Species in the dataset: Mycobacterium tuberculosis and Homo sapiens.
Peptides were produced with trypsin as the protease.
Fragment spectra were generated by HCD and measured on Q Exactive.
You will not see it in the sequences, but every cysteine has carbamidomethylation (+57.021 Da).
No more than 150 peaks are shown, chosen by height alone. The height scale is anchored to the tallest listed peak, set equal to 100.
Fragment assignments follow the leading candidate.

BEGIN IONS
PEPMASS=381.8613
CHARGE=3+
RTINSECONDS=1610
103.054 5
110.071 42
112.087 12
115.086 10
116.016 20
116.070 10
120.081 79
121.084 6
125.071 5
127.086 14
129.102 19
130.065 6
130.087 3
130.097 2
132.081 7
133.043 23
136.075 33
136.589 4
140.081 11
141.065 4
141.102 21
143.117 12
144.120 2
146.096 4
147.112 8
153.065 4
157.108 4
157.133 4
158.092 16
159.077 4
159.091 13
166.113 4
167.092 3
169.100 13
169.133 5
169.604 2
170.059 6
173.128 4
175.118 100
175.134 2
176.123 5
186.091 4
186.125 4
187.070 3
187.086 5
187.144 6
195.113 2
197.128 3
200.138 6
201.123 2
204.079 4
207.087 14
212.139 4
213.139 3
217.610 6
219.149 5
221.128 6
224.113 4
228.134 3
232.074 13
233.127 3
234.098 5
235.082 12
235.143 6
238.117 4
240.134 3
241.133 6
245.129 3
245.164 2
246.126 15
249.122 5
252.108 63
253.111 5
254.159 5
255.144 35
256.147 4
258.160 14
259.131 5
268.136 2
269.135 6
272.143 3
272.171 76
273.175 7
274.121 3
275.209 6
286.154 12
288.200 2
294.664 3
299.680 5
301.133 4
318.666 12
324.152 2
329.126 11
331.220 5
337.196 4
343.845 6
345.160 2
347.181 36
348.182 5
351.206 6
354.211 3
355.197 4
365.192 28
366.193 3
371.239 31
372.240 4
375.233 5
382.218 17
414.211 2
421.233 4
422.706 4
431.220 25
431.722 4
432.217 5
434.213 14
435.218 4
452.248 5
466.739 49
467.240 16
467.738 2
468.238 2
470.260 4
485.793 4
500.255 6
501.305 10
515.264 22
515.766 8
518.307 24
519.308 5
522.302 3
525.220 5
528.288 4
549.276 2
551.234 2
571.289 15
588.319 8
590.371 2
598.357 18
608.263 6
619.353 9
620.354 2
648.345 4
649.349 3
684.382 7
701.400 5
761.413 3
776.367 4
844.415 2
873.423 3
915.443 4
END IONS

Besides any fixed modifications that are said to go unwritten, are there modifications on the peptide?
Modifications to report: none.

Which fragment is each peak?
ion	m/z
y1	175.12
imm(F)	120.08
y2	272.17
b2	252.11
imm(H)	110.07
b3-18	347.18
y2-17	255.14
y3	371.24
b3	365.19
y4	518.31
imm(C(cam))	133.04
y1-17	158.09
internal-IC-28	246.13
b2-17	235.08
imm(R-17)	112.09
y5	619.35
y2 13C	273.18
b5-18	608.26
imm(F) 13C	121.08
internal-NI-28	200.14
internal-TF-28	221.13
y1 13C	176.12
b4	525.22
y2-18	254.16
internal-VP-28	169.13
b3-18 13C	348.18
b2 13C	253.11
b2-18	234.10
internal-TF	249.12
y4 13C	519.31
y3 13C	372.24
y2^2	136.59
a3	337.20
y3^2	186.13
a2	224.11
y1-18	157.11
y2-17 13C	256.15
internal-VP	197.13
b3 13C	366.19
internal-IC	274.12
internal-NI	228.13
y3-17	354.21
y5 13C	620.35

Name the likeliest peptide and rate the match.
1. HNICTFVPR: high, 99%

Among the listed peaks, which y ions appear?
y1, y2, y3, y4 and y5.

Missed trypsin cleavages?
The peptide contains none.